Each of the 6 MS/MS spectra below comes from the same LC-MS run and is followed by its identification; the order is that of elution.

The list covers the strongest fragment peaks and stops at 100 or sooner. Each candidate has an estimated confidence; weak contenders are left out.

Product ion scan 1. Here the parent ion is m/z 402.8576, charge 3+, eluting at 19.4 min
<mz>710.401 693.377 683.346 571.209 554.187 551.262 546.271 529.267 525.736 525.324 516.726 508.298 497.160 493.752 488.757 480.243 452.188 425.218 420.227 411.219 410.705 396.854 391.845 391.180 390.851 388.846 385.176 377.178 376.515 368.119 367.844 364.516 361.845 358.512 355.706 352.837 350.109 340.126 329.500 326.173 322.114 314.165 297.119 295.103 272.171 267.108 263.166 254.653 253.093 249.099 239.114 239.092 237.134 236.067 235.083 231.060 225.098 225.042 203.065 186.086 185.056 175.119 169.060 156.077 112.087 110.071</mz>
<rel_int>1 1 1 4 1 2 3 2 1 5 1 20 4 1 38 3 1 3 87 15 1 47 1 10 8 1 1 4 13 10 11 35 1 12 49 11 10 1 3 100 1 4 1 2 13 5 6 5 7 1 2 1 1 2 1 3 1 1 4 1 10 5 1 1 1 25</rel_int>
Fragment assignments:
y1	175.119
y2	272.171
y4	525.324
y4^2	263.166
y6	710.401
y6^2	355.706
y7^2	420.227
y8^2	488.757
y8^3	326.173
y9^2	546.271
y9^3	364.516
b2	231.060
b3	368.119
b4	497.160
b5	554.187
b9^2	516.726
y4-NH3	508.298
y4-NH3^2	254.653
y6-NH3	693.377
y7-H2O^2	411.219
y8-NH3^2	480.243
b3-H2O	350.109
a2	203.065
a3	340.126
parent-H2O^3	396.854
internal-GQ	186.086
internal-DH-CO	225.098
internal-HE-CO	239.114
internal-HE-H2O	249.099
internal-DH	253.093
internal-HE	267.108
internal-HEGQ	452.188
Imm-H	110.071
Imm-R-NH3	112.087
Best hit: DDHEGQPRPR (prob. 0.99)
Intensity explained: 81% | Source protein: Neurexophilin-3 (NXPH3, O95157) | Species: Homo sapiens | Order not shown by the fragments: P7-R8

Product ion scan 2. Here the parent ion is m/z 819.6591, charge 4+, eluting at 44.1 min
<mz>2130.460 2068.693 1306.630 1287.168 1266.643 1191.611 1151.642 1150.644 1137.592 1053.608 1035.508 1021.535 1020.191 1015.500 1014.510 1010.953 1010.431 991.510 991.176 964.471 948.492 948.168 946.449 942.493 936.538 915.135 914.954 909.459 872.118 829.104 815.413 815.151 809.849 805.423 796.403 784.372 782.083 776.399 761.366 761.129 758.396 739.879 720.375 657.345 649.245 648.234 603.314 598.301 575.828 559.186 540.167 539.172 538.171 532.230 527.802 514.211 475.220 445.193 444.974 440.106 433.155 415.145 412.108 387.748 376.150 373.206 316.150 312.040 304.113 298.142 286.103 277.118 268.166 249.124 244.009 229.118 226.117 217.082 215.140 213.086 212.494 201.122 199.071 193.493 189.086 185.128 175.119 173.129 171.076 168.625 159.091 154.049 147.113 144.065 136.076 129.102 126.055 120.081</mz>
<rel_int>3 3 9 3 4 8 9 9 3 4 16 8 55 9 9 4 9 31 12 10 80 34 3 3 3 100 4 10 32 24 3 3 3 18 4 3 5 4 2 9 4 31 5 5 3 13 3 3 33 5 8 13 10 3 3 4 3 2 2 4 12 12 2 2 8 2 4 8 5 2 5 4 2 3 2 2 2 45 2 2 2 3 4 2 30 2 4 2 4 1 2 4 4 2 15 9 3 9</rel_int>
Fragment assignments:
y1	175.119
y11^2	739.879
y17^3	720.375
y20^3	805.423
y21^3	829.104
y22^3	872.118
y23^3	915.135
y24^3	948.168
y26^3	1020.191
b2	217.082
b3	304.113
b4	433.155
b5	532.230
y14-H2O^2	914.954
y16-H2O^2	1014.510
b2-H2O	199.071
b3-H2O	286.103
b4-H2O	415.145
b5-H2O	514.211
b15-NH3^2	784.372
a2	189.086
parent-NH3^4	815.151
internal-AI	185.128
internal-EV-CO	201.122
internal-PD	213.086
internal-EV	229.118
internal-EF-CO	249.124
internal-EF	277.118
internal-SEV-H2O	298.142
internal-SEV	316.150
internal-ESEV	445.193
Imm-F	120.081
Best hit: SESEVEEAAAIIAQRPDNPREFFKQQER at M+1 (prob. 0.90)
Intensity explained: 50% | Source protein: Drebrin (DBN1, Q16643) | Species: Homo sapiens | Order not shown by the fragments: S1-E2, A9-I11, I12-D17, N18-E27

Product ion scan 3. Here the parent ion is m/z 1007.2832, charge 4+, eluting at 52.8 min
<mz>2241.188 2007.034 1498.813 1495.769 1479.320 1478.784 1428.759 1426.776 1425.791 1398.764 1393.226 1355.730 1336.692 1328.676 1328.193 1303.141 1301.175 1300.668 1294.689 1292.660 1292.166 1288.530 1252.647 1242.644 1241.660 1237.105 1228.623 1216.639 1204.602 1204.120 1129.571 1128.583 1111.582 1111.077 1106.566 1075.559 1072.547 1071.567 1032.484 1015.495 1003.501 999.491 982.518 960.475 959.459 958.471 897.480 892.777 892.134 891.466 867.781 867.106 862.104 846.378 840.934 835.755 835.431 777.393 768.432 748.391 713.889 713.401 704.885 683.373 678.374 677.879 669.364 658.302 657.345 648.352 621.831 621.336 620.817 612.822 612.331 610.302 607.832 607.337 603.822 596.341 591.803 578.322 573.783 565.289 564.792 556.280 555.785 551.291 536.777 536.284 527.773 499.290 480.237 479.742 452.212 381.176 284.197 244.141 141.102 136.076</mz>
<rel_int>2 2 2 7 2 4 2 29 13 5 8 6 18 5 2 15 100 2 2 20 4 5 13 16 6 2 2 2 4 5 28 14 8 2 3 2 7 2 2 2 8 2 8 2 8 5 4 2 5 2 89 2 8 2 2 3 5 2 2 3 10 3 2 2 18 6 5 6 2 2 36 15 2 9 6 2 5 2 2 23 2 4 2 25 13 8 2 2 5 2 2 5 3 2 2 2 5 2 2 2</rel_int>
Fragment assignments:
y5	499.290
y6	596.341
y7	683.373
y14	1495.769
y14^2	748.391
y16^2	840.934
y17^2	897.480
y19^2	982.518
y20^2	1075.559
y21^2	1111.077
y23^2	1204.120
y24^2	1252.647
y24^3	835.431
y25^2	1301.175
y25^3	867.781
y26^2	1336.692
y26^3	891.466
y27^2	1393.226
b2	244.141
b9	958.471
b9^2	479.742
b10	1071.567
b10^2	536.284
b11	1128.583
b11^2	564.792
b12	1241.660
b12^2	621.336
b13^2	677.879
b14	1425.791
b14^2	713.401
y6-H2O	578.322
y25-H2O^2	1292.166
y25-NH3^2	1292.660
y26-NH3^2	1328.193
b10-NH3^2	527.773
b11-H2O^2	555.785
b11-NH3^2	556.280
b12-H2O^2	612.331
b12-NH3^2	612.822
b13-NH3^2	669.364
b14-NH3^2	704.885
internal-LLG	284.197
internal-PPGE	381.176
internal-PPGEA	452.212
Best hit: SRPMANSTLLGLLAPPGEAWGILGQPPNRPNHSPPPSAK (prob. 0.90)
Intensity explained: 58% | Source protein: Neurexophilin-3 (NXPH3, O95157) | Species: Homo sapiens | Order not shown by the fragments: S1-R2, P3-L9, G17-E18, G21-I22, G24-Q25, P26-H32, P35-K39

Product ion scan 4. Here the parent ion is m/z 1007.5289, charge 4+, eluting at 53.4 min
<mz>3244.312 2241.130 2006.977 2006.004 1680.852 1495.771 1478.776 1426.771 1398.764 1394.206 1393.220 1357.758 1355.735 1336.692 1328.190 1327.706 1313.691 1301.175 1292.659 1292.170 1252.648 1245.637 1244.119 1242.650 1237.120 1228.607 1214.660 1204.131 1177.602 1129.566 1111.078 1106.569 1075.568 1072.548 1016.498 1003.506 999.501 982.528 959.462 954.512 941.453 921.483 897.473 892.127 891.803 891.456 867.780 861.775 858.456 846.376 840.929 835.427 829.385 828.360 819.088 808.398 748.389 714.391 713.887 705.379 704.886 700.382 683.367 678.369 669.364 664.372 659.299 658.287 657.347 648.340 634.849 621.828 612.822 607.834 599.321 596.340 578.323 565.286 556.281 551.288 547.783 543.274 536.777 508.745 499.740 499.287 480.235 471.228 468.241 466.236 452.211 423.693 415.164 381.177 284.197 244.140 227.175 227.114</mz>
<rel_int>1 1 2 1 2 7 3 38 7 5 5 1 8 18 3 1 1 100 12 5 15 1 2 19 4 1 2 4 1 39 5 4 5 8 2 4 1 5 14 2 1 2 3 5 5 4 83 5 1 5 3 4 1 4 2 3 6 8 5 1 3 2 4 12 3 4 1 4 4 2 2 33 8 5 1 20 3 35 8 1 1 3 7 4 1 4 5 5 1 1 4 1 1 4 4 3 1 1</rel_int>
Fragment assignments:
y5	499.287
y6	596.340
y7	683.367
y14	1495.771
y14^2	748.389
y16	1680.852
y16^2	840.929
y17^2	897.473
y19^2	982.528
y20^2	1075.568
y21^2	1111.078
y23^2	1204.131
y24^2	1252.648
y24^3	835.427
y25^2	1301.175
y25^3	867.780
y26^2	1336.692
y26^3	891.456
y27^2	1393.220
b2	244.140
b5	543.274
b6	658.287
b8	846.376
b8^2	423.693
b9	959.462
b9^2	480.235
b10	1072.548
b10^2	536.777
b11	1129.566
b11^2	565.286
b12	1242.650
b12^2	621.828
b13	1355.735
b13^2	678.369
b14	1426.771
b14^2	713.887
y6-H2O	578.323
y24-NH3^2	1244.119
y25-H2O^2	1292.170
y25-NH3^2	1292.659
y26-NH3^2	1328.190
b2-NH3	227.114
b8-H2O	828.360
b9-H2O	941.453
b9-H2O^2	471.228
b11-H2O^2	556.281
b12-H2O^2	612.822
b13-H2O^2	669.364
b14-H2O^2	704.886
b14-NH3^2	705.379
a12	1214.660
internal-LL	227.175
internal-LLG	284.197
internal-PPGE	381.177
internal-PMAN[+0.9840]	415.164
internal-PPGEA	452.211
b14^2 13C	714.391
Best hit: SRPMAN[+0.9840]STLLGLLAPPGEAWGILGQPPNRPNHSPPPSAK (prob. 0.99)
Intensity explained: 86% | Source protein: Neurexophilin-3 (NXPH3, O95157) | Species: Homo sapiens | Order not shown by the fragments: S1-R2, P3-A5, S7-T8, G17-E18, G21-I22, G24-Q25, P26-H32, P35-K39

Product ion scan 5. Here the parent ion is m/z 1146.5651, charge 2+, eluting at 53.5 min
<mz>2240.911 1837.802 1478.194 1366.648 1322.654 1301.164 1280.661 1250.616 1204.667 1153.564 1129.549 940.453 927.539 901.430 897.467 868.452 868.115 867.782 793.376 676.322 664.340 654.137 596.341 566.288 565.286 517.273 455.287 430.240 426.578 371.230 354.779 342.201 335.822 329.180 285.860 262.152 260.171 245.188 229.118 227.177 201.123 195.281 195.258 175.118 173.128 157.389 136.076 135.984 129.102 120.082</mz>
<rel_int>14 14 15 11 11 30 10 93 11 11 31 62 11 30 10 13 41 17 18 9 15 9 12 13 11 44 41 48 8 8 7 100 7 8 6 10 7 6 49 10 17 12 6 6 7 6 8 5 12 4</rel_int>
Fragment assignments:
y1	175.118
y2	262.152
y4	430.240
y5	517.273
y6	664.340
y7	793.376
y8	940.453
y11	1153.564
y12	1250.616
b2	229.118
b3	342.201
b4	455.287
a2	201.123
internal-LI	227.177
Imm-F	120.082
Best hit: DLIILENDDPGGVFEFSPASR at M+1 (prob. 0.85)
Intensity explained: 55% | Source protein: Adhesion G-protein coupled receptor V1 (ADGRV1, Q8WXG9) | Species: Homo sapiens | Order not shown by the fragments: D1-L2, L5-D9, G11-V13, P18-A19

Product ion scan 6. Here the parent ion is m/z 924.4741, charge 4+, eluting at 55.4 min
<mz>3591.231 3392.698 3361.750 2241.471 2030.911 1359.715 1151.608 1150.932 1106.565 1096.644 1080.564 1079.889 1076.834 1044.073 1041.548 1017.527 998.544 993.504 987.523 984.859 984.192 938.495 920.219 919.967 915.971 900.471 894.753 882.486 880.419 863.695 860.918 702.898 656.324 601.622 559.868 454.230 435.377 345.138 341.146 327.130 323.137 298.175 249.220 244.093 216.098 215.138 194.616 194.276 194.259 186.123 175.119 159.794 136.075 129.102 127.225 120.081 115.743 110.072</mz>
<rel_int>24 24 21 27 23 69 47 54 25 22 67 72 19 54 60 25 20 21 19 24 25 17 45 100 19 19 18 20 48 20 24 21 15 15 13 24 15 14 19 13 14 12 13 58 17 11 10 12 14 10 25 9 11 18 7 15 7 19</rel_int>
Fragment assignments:
y1	175.119
y8	882.486
y10	1096.644
y19^2	987.523
y20^2	1044.073
y25^3	900.471
y28^3	1017.527
y32^3	1150.932
b2	244.093
b3	345.138
b15^2	860.918
b3-H2O	327.130
a2	216.098
parent-NH3^4	919.967
Imm-H	110.072
Imm-F	120.081
parent-NH3^4 13C	920.219
Best hit: NETLDATHLAEFHQIEGVVADHGLTLGHLMGVLR at M+1 (prob. 0.90)
Intensity explained: 36% | Source protein: Phenylalanine--tRNA ligase alpha subunit (FARSA, Q9Y285) | Species: Homo sapiens | Order not shown by the fragments: N1-E2, L4-A6, T7-L9, A10-Q14, E16-L24, T25-L26, G27-L33

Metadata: Species: Homo sapiens. The enzyme used for digestion was trypsin. The fragments were produced by HCD.